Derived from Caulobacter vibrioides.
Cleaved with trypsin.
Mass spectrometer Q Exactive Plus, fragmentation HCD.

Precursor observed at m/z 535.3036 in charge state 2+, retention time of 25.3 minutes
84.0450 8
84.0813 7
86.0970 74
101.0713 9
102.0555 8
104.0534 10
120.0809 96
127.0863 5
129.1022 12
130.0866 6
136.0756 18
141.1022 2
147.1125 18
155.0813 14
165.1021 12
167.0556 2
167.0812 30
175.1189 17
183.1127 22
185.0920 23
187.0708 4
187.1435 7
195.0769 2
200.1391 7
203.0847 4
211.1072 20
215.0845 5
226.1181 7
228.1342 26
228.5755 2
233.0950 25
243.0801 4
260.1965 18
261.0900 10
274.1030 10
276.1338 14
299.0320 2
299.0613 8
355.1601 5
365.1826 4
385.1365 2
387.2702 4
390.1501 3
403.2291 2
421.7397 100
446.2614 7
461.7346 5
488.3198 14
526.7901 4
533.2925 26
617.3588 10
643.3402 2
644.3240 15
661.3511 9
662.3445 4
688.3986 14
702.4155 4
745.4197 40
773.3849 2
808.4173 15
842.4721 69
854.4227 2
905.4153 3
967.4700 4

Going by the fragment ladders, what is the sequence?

Precursor at m/z 535.3036 and 2+, hence neutral mass 1068.593 Da.

y fragments, read from the C-terminus, starting with one water and one proton (19.018):
y1 175.1189: +156.1011 = R
y3 387.2702: +212.1513 = a gap (could be L/I + V, in either order)
y4 488.3198: +101.0496 = T
y5 617.3588: +129.0390 = E
y6 688.3986: +71.0398 = A
y7 745.4197: +57.0211 = G
y8 842.4721: +97.0524 = P
The last y ion falls 227.13 short of MH+, which corresponds to a gap (could be A + R, or L/I + N, or Q + V, in either order)

These steps get as far as [227.13 Da]PGAET[212.1513 Da]R, leaving the gaps open.

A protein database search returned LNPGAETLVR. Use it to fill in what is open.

The gap of 227.13 is LN, calculated 227.127.
The gap of 212.1513 is LV, calculated 212.152.
Total: 1068.593 Da calculated, 1068.593 Da from the precursor.

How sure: 99%
Assignments: 421.7397 is y8 2+, 86.0970 is immonium L/I, 842.4721 is y8, 745.4197 is y7, 228.1342 is b2, 211.1072 is b2-NH3, 175.1189 is y1, 488.3198 is y4, 688.3986 is y6, 155.0813 is PG internal, 617.3588 is y5, 84.0450 is immonium E-H2O, 102.0555 is immonium E, 226.1181 is PGA internal, 200.1391 is a2, 127.0863 is PG-CO internal, 355.1601 is PGAE internal, 526.7901 is parent-NH3 2+, 387.2702 is y3, 365.1826 is b4-NH3